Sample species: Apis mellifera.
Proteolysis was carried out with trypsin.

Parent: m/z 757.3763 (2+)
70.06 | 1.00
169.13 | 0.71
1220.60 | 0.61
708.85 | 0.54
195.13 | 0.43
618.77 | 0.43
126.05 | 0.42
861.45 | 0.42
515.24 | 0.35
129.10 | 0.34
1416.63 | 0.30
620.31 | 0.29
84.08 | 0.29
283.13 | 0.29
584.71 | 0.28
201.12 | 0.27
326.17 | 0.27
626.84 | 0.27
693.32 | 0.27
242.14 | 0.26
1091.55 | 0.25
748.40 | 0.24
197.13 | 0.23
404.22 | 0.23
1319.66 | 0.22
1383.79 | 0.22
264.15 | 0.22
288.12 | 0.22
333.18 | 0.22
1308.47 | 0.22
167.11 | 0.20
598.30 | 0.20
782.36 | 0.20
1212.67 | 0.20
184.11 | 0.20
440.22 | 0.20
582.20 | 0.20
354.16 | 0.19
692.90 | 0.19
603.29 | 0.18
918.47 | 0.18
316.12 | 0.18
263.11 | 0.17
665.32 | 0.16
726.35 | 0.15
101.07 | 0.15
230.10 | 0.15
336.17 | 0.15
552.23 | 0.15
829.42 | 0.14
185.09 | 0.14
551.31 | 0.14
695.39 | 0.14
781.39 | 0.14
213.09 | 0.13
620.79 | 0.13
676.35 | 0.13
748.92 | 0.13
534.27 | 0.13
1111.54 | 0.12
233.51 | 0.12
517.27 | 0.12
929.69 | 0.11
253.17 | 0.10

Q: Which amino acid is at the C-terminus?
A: Arginine, symbol R.

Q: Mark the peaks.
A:
ion	m/z
imm. P	70.06
imm. Q	101.07
a2	167.11
internal SEA	288.12
internal PVE	326.17
y3	333.18
y4	404.22
b5-H2O	534.27
y6-NH3	603.29
y6	620.31
y13 2+	708.85
precursor-H2O 2+	748.40
precursor-H2O 2+ 13C	748.92
b7	781.39
y8	861.45
y10	1091.55
y11	1220.60
y12	1319.66

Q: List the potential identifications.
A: PPVEETQISEAASR
Confidence: 0.99

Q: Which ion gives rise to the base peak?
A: The peak at m/z 70.06 belongs to imm. P, i.e. the immonium ion of proline.

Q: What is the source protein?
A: Protein app1-like (LOC113219250, A0A7M7MU02), residues 199 to 212.